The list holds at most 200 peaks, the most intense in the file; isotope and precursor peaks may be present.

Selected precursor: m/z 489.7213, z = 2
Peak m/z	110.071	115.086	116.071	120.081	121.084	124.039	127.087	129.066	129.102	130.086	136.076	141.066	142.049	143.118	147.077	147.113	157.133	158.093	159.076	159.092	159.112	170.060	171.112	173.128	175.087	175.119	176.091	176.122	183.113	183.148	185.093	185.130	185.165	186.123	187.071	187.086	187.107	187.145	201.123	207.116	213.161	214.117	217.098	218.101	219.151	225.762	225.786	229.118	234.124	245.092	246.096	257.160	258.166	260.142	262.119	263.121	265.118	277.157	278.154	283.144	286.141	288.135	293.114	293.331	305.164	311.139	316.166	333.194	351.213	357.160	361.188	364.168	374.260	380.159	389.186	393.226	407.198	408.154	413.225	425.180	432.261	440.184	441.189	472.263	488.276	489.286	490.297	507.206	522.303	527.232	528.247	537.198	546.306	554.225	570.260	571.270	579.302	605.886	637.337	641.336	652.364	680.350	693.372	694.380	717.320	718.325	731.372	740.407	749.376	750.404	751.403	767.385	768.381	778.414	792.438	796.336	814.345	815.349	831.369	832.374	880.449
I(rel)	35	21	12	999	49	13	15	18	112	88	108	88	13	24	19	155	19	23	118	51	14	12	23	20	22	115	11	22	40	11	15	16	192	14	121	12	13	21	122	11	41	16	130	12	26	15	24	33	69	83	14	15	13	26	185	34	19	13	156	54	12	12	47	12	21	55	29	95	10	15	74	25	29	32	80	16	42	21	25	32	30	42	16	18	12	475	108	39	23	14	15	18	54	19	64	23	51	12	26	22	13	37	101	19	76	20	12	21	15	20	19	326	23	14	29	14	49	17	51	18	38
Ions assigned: 120.081 = F immonium, 121.084 = F immonium M+1, 129.102 = y1-H2O, 130.086 = y1-NH3, 136.076 = Y immonium, 147.113 = y1, 234.124 = a2, 245.092 = b2-NH3, 246.096 = b2-NH3 M+1, 260.142 = y2-H2O, 262.119 = b2, 263.121 = b2 M+1, 278.154 = y2, 389.186 = y3-H2O, 407.198 = y3, 425.180 = internal NFY, 440.184 = internal FYE, 441.189 = internal FYE M+1, 554.225 = internal NFYE, 570.260 = y4, 814.345 = y6-NH3, 815.349 = y6-NH3 M+1, 831.369 = y6, 832.374 = y6 M+1
Peptide: FNFYEMK [firm, 99%]
Precursor mass error: -3.7 ppm
Matched intensity: 39%
Cleavages seen: 6 of 6
Apparently also in the isolation window: VISTWAFR/2 at m/z 490.27, with 175.119 = y1, 213.161 = b2, 393.226 = y3, 579.302 = y4, 680.350 = y5, 767.385 = y6

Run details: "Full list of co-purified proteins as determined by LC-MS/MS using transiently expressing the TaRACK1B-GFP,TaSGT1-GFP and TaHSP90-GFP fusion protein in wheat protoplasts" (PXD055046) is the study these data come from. In terms of species, the sample is from Triticum aestivum. Sample conditions: material: protoplasts; genotype: transient expression of TaSGT1-GFP; treatment: bait TaSGT1-GFP; time: 16 h after transfection; extract: immunoprecipitation eluate. Protein digestion was performed with trypsin. Frag. method: HCD.